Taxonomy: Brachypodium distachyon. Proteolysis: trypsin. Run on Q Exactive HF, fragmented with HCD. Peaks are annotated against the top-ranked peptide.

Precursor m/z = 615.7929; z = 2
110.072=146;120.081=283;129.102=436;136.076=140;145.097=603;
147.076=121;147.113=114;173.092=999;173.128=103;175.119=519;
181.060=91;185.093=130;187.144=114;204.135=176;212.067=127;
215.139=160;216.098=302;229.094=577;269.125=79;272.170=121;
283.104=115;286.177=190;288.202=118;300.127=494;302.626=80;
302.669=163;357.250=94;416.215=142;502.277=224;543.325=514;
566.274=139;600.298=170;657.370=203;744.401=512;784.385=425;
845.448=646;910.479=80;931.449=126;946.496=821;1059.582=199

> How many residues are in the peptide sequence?
Its length is 12 residues.

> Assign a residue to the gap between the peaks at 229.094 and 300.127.
A gap of 71.033 fits alanine (A), residue mass 71.037.

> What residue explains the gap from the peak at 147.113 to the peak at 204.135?
They sit 57.022 apart, and that matches glycine (G) (residue mass 57.021).

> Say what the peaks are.
y1 +K	147.11
y2 +G	204.14
y4 +PD	416.22
y6 +PS	600.30
y8 +PS	784.39
y9 +F	931.45
b2 +NN	229.09
b3 +A	300.13
y1-H2O	129.10
b2-NH3	212.07
b3-NH3	283.10
imm. F	120.08

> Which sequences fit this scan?
1) NNAFPSPSPDGK (99%)
Further peaks fit a co-eluting peptide: TALTTSNPSALR (2+, m/z 616.34): b2 173.09, y1 175.12, b3 286.18, y2 288.20, y5 543.33, y6 657.37, y7 744.40, y8 845.45, y9 946.50, y10 1059.58